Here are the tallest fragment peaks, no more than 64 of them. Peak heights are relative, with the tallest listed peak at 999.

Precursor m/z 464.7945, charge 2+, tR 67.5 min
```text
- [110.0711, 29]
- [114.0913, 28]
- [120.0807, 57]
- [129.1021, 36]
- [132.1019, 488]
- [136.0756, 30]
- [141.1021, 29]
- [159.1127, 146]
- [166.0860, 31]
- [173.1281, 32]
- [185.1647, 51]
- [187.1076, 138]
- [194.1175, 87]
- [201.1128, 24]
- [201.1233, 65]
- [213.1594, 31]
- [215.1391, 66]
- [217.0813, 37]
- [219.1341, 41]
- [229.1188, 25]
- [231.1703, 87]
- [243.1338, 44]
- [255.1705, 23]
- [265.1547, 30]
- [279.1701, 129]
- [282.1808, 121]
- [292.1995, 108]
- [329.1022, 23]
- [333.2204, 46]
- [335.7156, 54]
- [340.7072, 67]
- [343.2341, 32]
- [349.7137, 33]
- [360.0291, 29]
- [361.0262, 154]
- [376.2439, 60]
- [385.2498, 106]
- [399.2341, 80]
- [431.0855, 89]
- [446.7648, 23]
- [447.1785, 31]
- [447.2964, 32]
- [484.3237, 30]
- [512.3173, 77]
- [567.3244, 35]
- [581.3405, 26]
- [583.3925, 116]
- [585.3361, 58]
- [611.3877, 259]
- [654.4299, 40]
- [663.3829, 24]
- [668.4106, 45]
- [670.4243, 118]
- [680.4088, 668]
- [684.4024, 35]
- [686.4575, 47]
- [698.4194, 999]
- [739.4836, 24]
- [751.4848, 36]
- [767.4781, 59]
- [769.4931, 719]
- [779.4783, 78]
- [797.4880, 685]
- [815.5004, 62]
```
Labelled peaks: y1-H2O 114.0913, y1 132.1019, internal VS-CO 159.1127, internal VS 187.1076, y2-H2O 213.1594, a2 215.1391, y2 231.1703, b2 243.1338, b6-H2O++ 340.7072, b6++ 349.7137, b3 399.2341, a4 484.3237, b4 512.3173, a5 583.3925, b5 611.3877, a6 670.4243, b6-H2O 680.4088, y6 686.4575, b6 698.4194, a7 769.4931, b7-H2O 779.4783, b7 797.4880, y7 815.5004
Peptide call: LERLVSVL - 0.99
Modified residues: none; Molecular formula: C42H77N11O12; Calculated mass: 927.5753 Da; Explained intensity: 71%; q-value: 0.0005; Taxon: Homo sapiens; Measured neutral mass: 927.574 Da; Order not fixed by the main ion series: none

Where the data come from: The sample material stems from Homo sapiens. Sample details: extract: HLA-I bound peptides (immunoprecipitation). Which protease was used? None; the peptides were measured undigested. Setup: Orbitrap Fusion Lumos, HCD.